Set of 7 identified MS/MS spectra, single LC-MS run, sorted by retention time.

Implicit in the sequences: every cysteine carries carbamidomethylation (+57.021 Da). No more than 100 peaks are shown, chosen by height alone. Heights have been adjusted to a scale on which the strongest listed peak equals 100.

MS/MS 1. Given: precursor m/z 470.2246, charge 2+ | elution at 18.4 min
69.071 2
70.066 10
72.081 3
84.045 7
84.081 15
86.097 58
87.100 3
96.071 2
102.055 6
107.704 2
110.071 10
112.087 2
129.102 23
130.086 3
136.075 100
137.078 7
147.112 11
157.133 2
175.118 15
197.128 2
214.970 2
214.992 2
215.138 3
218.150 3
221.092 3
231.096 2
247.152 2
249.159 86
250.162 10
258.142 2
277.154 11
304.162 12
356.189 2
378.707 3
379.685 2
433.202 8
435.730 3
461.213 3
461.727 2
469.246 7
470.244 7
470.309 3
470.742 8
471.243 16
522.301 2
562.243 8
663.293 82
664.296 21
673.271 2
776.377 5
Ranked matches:
1) YITEEER (confidence 99%)
Theoretical neutral mass: 938.4345 Da
Share of listed intensity explained: 74%
Cleavages seen: 6 of 6
Protein: Major facilitator superfamily (MFS) profile domain-containing protein (A0A7M7TCX0)
Order not shown by the fragments: none
Fragment matches: 136.075: imm. Y, 249.159: a2, 663.293: y5, 86.097: imm. L/I, 664.296: y5+i, 175.118: y1, 304.162: y2, 277.154: b2, 250.162: a2+i, 562.243: y4, 433.202: y3, 84.045: imm. E-H2O, 137.078: imm. Y+i, 102.055: imm. E, 776.377: y6, 87.100: imm. L/I+i, 215.138: internal IT, 379.685: y6-H2O^2, 231.096: internal TE, 197.128: internal IT-H2O, 112.087: imm. R-NH3

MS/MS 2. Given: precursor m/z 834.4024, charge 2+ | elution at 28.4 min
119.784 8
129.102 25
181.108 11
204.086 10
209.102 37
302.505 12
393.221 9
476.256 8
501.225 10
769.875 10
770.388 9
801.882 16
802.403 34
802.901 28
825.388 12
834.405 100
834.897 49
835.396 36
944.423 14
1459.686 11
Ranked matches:
1) HAALM[Oxidation]AISAVGEGCHK (confidence 90%)
Theoretical neutral mass: 1666.7919 Da
Share of listed intensity explained: 44%
Cleavages seen: 4 of 15
Protein: TOG domain-containing protein (100114314, A0A7M7G908)
Order not shown by the fragments: H1-A2, A3-L4, M5-I7, S8-E12, G13-K16
Fragment matches: 209.102: b2, 802.403: prec-CH4SO^2, 802.901: prec-CH4SO^2+i, 129.102: y1-H2O, 944.423: y9, 825.388: prec-H2O^2, 181.108: a2, 1459.686: y14, 501.225: y4, 393.221: b4, 476.256: b5-CH4SO

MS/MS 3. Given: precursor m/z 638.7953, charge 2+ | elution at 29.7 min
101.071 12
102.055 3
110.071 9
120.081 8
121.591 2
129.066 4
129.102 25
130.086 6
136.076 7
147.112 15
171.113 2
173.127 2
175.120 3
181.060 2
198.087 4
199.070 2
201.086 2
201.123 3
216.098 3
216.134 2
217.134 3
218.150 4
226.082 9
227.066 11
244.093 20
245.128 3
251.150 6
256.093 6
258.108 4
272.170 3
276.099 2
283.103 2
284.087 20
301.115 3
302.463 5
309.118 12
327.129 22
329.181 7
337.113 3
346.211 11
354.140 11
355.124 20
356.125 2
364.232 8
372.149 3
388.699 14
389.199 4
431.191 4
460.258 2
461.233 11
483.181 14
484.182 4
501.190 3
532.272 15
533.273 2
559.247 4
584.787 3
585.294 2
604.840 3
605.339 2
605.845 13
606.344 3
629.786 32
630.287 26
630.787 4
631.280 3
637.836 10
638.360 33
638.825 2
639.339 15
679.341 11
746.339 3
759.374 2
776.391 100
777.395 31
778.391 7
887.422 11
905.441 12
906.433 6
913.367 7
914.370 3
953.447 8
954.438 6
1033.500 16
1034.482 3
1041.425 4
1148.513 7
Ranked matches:
1) QDGAEPFADQAK (confidence 99%)
Theoretical neutral mass: 1275.5731 Da
Share of listed intensity explained: 71%
Cleavages seen: 11 of 11
Order not shown by the fragments: none
Fragment matches: 776.391: y7, 629.786: prec-H2O^2, 777.395: y7+i, 630.287: internal PFADQA, 129.102: y1-H2O, 355.124: b4-NH3, 284.087: b3-NH3, 244.093: b2, 1033.500: y10, 147.112: y1, 532.272: y5, 483.181: b5-H2O, 388.699: y7^2, 101.071: a1, 905.441: y8, 887.422: y8-H2O, 461.233: y4, 679.341: y6, 227.066: b2-NH3, 354.140: b4-H2O, 346.211: y3, 226.082: b2-H2O, 120.081: imm. F, 329.181: y3-NH3, 913.367: b9-H2O, 1148.513: y11, 778.391: y7+2i, 130.086: y1-NH3, 129.066: internal GA, 431.191: internal PFAD, 484.182: b5-H2O+i, 258.108: internal GAE, 1041.425: b10-H2O, 389.199: y7^2+i, 218.150: y2, 559.247: internal PFADQ, 501.190: b5, 914.370: b9-H2O+i, 372.149: b4, 216.098: a2, 217.134: internal PF-CO, 201.123: y2-NH3, 102.055: imm. E, 301.115: b3, 245.128: internal PF, 759.374: y7-NH3, 201.086: internal AE, 533.273: y5+i, 283.103: b3-H2O, 356.125: b4-NH3+i

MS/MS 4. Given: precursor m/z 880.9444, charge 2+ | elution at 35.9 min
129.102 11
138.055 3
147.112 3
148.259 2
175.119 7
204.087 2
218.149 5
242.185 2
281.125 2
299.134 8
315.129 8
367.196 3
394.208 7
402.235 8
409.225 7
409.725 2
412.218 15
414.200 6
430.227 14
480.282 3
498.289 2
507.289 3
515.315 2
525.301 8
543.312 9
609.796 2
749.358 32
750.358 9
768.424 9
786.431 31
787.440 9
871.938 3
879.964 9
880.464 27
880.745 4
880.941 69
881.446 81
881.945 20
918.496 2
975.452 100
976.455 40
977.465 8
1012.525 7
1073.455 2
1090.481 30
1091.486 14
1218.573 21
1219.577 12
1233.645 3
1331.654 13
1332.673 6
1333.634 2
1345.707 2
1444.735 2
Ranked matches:
1) AGSTLLKDPEPGYQER (confidence 90%)
Theoretical neutral mass: 1759.8741 Da
Share of listed intensity explained: 83%
Cleavages seen: 7 of 15
Order not shown by the fragments: A1-T4, P9-E10, P11-E15
Fragment matches: 975.452: y8, 881.446: prec^2+i, 880.941: prec^2, 976.455: y8+i, 749.358: y6, 786.431: b8, 1090.481: y9, 1218.573: y10, 881.945: prec^2+2i, 412.218: b5-H2O, 430.227: b5, 1091.486: y9+i, 1331.654: y11, 1219.577: y10+i, 750.358: y6+i, 787.440: b8+i, 543.312: b6, 768.424: b8-H2O, 525.301: b6-H2O, 402.235: a5, 977.465: y8+2i, 299.134: b4-H2O, 1012.525: b10, 175.119: y1, 871.938: prec-H2O^2, 1073.455: y9-NH3, 1444.735: y12, 242.185: internal LK, 515.315: a6, 609.796: y10^2

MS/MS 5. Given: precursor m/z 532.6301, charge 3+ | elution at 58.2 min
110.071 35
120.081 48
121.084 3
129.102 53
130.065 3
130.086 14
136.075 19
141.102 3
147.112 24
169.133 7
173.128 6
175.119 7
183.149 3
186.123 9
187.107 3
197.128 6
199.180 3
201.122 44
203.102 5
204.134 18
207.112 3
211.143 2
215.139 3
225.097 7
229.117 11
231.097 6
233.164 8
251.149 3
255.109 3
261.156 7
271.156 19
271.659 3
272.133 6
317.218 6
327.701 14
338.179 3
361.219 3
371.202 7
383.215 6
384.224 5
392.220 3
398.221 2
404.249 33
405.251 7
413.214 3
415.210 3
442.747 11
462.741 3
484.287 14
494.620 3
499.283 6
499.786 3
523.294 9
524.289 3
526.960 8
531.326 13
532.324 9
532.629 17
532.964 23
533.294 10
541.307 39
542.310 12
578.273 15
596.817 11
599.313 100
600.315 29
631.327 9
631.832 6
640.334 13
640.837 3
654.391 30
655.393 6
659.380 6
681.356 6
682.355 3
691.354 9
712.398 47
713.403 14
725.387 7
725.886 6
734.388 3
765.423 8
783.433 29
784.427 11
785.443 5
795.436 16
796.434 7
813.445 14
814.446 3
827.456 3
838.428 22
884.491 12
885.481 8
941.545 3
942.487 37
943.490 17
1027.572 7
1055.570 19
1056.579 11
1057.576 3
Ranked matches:
1) DRVLDLTELHSLGK (confidence 99%)
Theoretical neutral mass: 1594.8679 Da
Share of listed intensity explained: 78%
Cleavages seen: 12 of 13
Protein: Ferritin (100122197, A0A7M7R1Q0)
Order not shown by the fragments: D1-R2
Fragment matches: 599.313: b5, 129.102: y1-H2O, 712.398: b6, 201.122: internal SL, 541.307: y5, 942.487: b8, 110.071: imm. H, 404.249: y4, 654.391: y6, 600.315: b5+i, 783.433: y7, 147.112: y1, 532.964: prec^3+i, 271.156: y5^2, 1055.570: b9, 204.134: y2, 943.490: b8+i, 532.629: prec^3, 795.436: b7-H2O, 327.701: y6^2, 130.086: y1-NH3, 484.287: b4, 813.445: b7, 713.403: b6+i, 640.334: b11^2, 542.310: y5+i, 442.747: y8^2, 596.817: b10^2, 229.117: internal LD, 1056.579: b9+i, 533.294: prec^3+2i, 631.327: b11-H2O^2, 523.294: y5-H2O, 186.123: y2-H2O, 765.423: y7-H2O, 371.202: b3, 796.434: b7-H2O+i, 405.251: y4+i, 725.387: b13^2, 225.097: internal HS, 1027.572: a9, 197.128: internal LT-H2O, 655.393: y6+i, 383.215: y7-H2O^2, 725.886: b13^2+i, 231.097: internal TE, 173.128: internal SL-CO, 317.218: y3, 272.133: b2, 499.283: y9^2, 631.832: b11-H2O^2+i, 203.102: internal TE-CO, 338.179: internal LHS, 271.659: y5^2+i, 251.149: internal LH, 462.741: b8-H2O^2, 215.139: internal LT, 255.109: b2-NH3, 187.107: y2-NH3, 814.446: b7+i, 499.786: y9^2+i, 640.837: b11^2+i, 392.220: y7^2, 1057.576: b9+2i, 398.221: b7-H2O^2

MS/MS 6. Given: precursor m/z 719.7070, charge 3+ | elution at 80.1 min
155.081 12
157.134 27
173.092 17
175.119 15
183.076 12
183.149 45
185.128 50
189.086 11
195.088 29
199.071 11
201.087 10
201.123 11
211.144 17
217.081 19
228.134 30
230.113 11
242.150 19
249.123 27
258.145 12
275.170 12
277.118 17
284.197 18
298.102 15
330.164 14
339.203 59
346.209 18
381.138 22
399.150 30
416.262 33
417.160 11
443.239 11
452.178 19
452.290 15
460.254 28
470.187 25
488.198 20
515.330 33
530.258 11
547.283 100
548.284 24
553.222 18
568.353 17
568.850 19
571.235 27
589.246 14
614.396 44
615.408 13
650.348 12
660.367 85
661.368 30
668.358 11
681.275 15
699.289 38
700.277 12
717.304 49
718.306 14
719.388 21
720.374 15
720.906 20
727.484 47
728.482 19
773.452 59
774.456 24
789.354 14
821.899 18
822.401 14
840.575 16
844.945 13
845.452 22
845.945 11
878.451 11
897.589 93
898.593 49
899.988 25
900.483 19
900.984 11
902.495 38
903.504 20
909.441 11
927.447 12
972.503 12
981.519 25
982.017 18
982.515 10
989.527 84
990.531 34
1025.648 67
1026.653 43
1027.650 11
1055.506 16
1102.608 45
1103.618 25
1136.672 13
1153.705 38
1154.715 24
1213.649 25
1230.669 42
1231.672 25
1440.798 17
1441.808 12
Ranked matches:
1) EADTATQPIQLSELISNAQK (confidence 99%)
Theoretical neutral mass: 2156.0961 Da
Share of listed intensity explained: 54%
Cleavages seen: 15 of 19
Protein: Apolipophorin-III (A0A7M7G3C1)
Order not shown by the fragments: E1-A2, D3-T4, P8-I9, Q19-K20
Fragment matches: 547.283: y5, 660.367: y6, 989.527: y9, 773.452: y7, 339.203: internal QPI, 717.304: b7, 183.149: internal PI-CO, 1102.608: y10, 1230.669: y11, 902.495: y8, 699.289: b7-H2O, 990.531: y9+i, 399.150: b4-H2O, 661.368: y6+i, 460.254: y4, 571.235: b6-H2O, 1103.618: y10+i, 470.187: b5-H2O, 1231.672: y11+i, 1213.649: y11-NH3, 548.284: y5+i, 774.456: y7+i, 488.198: b5, 903.504: y8+i, 242.150: internal IQ, 217.081: internal DT, 346.209: y3, 1440.798: y13, 211.144: internal PI, 173.092: a2, 1055.506: b10, 452.290: internal PIQL, 298.102: b3-H2O, 589.246: b6, 330.164: internal LSE, 718.306: b7+i, 700.277: b7-NH3, 258.145: y2-NH3, 1441.808: y13+i, 183.076: b2-H2O, 275.170: y2, 972.503: y9-NH3, 927.447: b9, 668.358: internal PIQLSE, 230.113: internal TQ, 199.071: internal DT-H2O, 189.086: internal DT-CO, 201.123: internal LS, 417.160: b4, 530.258: y5-NH3, 443.239: y8-NH3^2, 201.087: b2

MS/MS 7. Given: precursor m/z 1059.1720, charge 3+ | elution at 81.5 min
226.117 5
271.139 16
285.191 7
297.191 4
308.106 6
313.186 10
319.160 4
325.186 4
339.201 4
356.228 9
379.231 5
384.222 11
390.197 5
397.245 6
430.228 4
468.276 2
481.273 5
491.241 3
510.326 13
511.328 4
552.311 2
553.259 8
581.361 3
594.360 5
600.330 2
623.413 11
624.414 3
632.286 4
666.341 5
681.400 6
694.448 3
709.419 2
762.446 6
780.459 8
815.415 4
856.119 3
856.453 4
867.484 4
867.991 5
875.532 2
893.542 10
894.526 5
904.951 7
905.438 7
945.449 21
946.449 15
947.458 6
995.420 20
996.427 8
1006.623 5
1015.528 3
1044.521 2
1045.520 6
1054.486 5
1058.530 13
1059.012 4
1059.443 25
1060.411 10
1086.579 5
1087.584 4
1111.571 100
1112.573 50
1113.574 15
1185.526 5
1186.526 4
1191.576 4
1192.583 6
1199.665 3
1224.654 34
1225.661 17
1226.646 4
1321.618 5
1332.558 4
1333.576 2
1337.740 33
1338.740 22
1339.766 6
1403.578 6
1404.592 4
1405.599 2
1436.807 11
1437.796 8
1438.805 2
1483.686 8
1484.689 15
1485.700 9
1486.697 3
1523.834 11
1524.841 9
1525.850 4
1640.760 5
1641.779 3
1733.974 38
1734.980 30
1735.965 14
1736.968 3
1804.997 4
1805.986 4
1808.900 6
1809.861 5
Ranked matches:
1) KPTIAAVNGYALGGGCELAM[Oxidation]MCDIIYAGDK (confidence 85%)
2) another sequence or form (confidence 15%)
Theoretical neutral mass: 3174.4858 Da
Share of listed intensity explained: 7%
Cleavages seen: 10 of 29
Protein: Probable enoyl-CoA hydratase, mitochondrial (A0A7M7PYG9)
Order not shown by the fragments: K1-A11, G13-L18, C22-I24, G28-K30
Fragment matches: 553.259: y5, 1403.578: y12, 1054.486: y9, 1185.526: y10, 1086.579: b11, 390.197: y4, 666.341: y6, 1332.558: y11, 1404.592: y12+i, 1087.584: b11+i, 1186.526: y10+i, 319.160: y3, 1199.665: b12, 600.330: b12^2, 1405.599: y12+2i

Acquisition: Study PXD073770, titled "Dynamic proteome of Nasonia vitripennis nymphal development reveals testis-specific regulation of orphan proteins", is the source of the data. Sample origin: Nasonia vitripennis. Proteins were proteolysed with trypsin. The instrument in this experiment was Q Exactive HF.